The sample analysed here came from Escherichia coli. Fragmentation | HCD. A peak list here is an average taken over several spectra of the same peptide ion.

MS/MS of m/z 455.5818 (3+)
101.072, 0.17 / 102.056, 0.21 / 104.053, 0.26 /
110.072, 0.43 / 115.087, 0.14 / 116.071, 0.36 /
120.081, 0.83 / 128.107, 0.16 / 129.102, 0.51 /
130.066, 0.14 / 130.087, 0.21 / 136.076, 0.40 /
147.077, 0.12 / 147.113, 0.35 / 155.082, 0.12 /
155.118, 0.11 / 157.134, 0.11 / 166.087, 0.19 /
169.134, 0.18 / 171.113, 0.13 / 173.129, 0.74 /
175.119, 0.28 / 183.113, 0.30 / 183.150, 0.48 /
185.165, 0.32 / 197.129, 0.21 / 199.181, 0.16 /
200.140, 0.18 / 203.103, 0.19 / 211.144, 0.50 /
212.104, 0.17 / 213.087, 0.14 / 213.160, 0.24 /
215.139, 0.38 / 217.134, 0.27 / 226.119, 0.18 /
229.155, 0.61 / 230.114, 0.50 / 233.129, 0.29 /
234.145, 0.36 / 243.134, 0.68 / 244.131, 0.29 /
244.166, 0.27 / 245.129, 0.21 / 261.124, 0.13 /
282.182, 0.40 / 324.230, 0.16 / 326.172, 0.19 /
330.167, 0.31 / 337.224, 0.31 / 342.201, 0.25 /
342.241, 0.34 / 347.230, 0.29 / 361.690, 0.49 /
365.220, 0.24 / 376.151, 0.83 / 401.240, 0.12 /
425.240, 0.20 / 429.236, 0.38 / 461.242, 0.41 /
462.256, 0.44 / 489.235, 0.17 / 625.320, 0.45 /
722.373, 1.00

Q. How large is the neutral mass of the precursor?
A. Evaluating 3 × (m/z − 1.00728) gives 1363.724 Da.

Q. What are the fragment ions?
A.
102.06  imm. E
129.10  y1-H2O
130.09  y1-NH3
136.08  imm. Y
147.11  y1
173.13  a2
183.11  b2-H2O
234.15  y2
282.18  b3-H2O
330.17  int. TVE
342.20  int. VEL
347.23  y3
361.69  y6^2
376.15  int. PYD
401.24  a4
429.24  b4
462.26  y4
489.24  int. PYDL
625.32  y5
722.37  y6

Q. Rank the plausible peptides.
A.
- VTVELTPYDLSK	0.99